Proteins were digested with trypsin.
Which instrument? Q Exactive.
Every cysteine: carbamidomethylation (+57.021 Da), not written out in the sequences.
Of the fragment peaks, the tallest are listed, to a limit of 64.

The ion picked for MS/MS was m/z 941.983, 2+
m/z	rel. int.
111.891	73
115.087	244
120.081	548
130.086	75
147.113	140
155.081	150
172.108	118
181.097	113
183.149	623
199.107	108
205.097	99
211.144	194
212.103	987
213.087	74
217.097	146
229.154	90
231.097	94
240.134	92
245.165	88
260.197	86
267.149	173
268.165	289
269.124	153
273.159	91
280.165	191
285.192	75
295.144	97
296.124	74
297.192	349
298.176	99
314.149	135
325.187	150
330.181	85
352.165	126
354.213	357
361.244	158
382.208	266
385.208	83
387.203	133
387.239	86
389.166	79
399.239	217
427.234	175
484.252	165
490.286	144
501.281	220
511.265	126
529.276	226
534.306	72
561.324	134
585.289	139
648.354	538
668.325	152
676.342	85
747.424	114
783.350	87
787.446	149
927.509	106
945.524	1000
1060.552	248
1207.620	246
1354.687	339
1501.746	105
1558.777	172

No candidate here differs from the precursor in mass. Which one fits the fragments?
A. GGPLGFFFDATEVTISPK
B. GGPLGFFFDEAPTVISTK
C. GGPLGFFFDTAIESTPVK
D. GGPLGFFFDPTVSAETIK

D, peptide GGPLGFFFDPTVSAETIK. Looking at matched b and y ions, we get 12 for A, 12 for B, 12 for C and 18 for D.

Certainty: 0.99
Matched peaks: 120.08 is Imm-F, 130.09 is y1-NH3+, 147.11 is y1+, 155.08 is int GP, 181.10 is int PT-H2O, 183.15 is int PL-CO, 199.11 is int PT, 205.10 is int GF, 211.14 is int PL, 212.10 is b3+, 213.09 is int DP, 231.10 is int ET, 260.20 is y2+, 267.15 is int FF-CO, 268.17 is int GPL, 280.17 is int PTV-H2O, 295.14 is int FF, 297.19 is a4+, 298.18 is int PTV, 325.19 is b4+, 352.17 is int GFF, 354.21 is a5+, 361.24 is y3+, 382.21 is b5+, 385.21 is int PTVS, 389.17 is int SAET, 490.29 is y4+, 501.28 is a6+, 511.27 is b6-H2O+, 529.28 is b6+, 561.32 is y5+, 585.29 is int PTVSAE, 648.35 is y6+, 676.34 is b7+, 747.42 is y7+, 927.51 is y9-H2O+, 945.52 is y9+, 1060.55 is y10+, 1207.62 is y11+, 1354.69 is y12+, 1501.75 is y13+, 1558.78 is y14+